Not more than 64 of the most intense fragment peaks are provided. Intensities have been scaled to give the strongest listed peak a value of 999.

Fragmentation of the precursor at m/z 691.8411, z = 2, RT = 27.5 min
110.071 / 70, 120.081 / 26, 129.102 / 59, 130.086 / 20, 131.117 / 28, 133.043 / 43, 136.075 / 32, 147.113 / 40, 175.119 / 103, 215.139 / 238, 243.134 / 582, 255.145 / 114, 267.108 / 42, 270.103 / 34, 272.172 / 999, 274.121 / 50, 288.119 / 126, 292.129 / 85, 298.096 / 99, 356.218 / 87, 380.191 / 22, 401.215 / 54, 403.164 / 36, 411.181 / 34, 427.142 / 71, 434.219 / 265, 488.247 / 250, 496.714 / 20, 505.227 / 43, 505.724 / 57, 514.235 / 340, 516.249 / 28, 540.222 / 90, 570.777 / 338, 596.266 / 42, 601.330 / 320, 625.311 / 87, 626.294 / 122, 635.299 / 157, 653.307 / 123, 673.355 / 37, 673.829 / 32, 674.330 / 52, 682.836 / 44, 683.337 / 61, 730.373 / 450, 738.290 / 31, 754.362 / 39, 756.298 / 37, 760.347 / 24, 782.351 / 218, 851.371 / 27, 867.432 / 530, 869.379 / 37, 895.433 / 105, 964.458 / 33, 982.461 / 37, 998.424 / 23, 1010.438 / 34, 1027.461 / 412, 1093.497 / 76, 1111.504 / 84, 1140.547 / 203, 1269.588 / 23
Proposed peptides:
1. LEIC[+57.0215]HEISEPR (high, 99%)
Formula: C58H95N17O20S
Precursor mass error: +1.2 ppm
Cleavages seen: 10 of 10
Measured neutral mass: 1381.668 Da
Order not shown by the fragments: none
Fragment assignments: 110.071 is imm H, 133.043 is imm C(cam), 175.119 is y1, 215.139 is a2, 243.134 is b2, 255.145 is y2-NH3, 267.108 is HE internal, 270.103 is C[+57.0215]H-CO internal, 272.172 is y2, 274.121 is IC[+57.0215] internal, 298.096 is C[+57.0215]H internal, 356.218 is b3, 380.191 is HEI internal, 401.215 is y3, 403.164 is EIC[+57.0215] internal, 411.181 is IC[+57.0215]H internal, 427.142 is C[+57.0215]HE internal, 434.219 is y7++, 488.247 is y4, 505.227 is y8-H2O++, 505.724 is y8-NH3++, 514.235 is y8++, 516.249 is b4, 540.222 is EIC[+57.0215]H internal, 570.777 is y9++, 601.330 is y5, 625.311 is a5, 626.294 is y10-H2O++, 635.299 is y10++, 653.307 is b5, 682.836 is precursor-H2O++, 683.337 is precursor-H2O++ M+1, 730.373 is y6, 782.351 is b6, 867.432 is y7, 895.433 is b7, 964.458 is b8-H2O, 982.461 is b8, 1010.438 is y8-NH3, 1027.461 is y8, 1093.497 is b9-H2O, 1111.504 is b9, 1140.547 is y9, 1269.588 is y10

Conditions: Conditions of this sample: run type: standard. Fragmentation mode: HCD. Source: synthetic peptides.